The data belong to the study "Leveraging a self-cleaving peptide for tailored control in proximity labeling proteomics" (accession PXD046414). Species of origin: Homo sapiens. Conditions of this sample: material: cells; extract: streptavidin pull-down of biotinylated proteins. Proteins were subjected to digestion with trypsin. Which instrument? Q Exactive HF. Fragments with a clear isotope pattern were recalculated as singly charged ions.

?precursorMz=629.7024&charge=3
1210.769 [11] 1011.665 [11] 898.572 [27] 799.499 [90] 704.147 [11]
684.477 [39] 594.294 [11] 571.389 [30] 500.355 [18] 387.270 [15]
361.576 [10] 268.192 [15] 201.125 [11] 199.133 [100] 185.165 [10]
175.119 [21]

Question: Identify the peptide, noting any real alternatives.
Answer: {"LAYETVAQLVDLALLVR": "very high, 99%"}

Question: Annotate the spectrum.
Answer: y_1 (175.119), y_3 (387.270), y_4 (500.355), y_5 (571.389), y_6 (684.477), y_7 (799.499), y_8 (898.572), y_9 (1011.665), y_11 (1210.769), TV internal (201.125)

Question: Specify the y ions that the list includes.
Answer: y1, y3, y4, y5, y6, y7, y8, y9 and y11.

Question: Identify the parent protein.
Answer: Transcription initiation protein SPT3 homolog (SUPT3H, O75486), residues 224 to 240.

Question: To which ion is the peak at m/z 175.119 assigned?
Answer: m/z 175.119 is labelled y_1, which refers to the last residue (R), charge 1+.

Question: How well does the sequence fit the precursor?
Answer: Referenced to the computed m/z of 629.7032, the error is -1.2 ppm.